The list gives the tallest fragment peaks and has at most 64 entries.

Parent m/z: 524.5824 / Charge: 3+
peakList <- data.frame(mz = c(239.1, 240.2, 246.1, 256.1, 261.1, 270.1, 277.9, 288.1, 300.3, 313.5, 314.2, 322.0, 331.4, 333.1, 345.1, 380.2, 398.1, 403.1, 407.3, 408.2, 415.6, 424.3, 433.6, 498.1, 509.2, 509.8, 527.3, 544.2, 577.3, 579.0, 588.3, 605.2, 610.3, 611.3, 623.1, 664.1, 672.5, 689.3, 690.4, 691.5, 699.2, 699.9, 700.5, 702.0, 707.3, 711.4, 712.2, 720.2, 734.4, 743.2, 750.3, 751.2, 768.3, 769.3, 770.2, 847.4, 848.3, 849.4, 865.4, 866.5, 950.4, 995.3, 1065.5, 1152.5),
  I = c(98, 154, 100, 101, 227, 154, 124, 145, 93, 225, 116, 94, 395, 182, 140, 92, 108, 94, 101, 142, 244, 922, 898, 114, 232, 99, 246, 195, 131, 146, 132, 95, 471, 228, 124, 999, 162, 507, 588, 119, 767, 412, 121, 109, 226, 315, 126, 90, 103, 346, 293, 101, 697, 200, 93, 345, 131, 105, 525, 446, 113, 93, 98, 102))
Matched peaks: 424.3: y3, 433.6: y8^2+, 768.3: y7, 865.4: y8, 689.3: b6-H2O, 610.3: y5, 711.4: y6, 527.3: b5-NH3, 611.3: y5 isotope, 261.1: y2, 707.3: b6, 769.3: y7 isotope, 544.2: b5, 240.2: b2-NH3, 712.2: y6 isotope, 314.2: b3, 239.1: b2-H2O
Peptide: QKGTEYPGTGEYNK
Match probability: 0.99
Precursor error: -0.6 ppm; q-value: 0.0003

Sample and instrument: This sample is of Arabidopsis thaliana origin. Conditions of this sample: genotype: DCS5 overexpression (YFP tag); treatment: immunoprecipitation bait DCS5 (YFP tag). Proteolysis was carried out with trypsin. Note that the data were acquired on Orbitrap Fusion with HCD fragmentation. Fragment masses are of low resolution, good to about 0.5 m/z.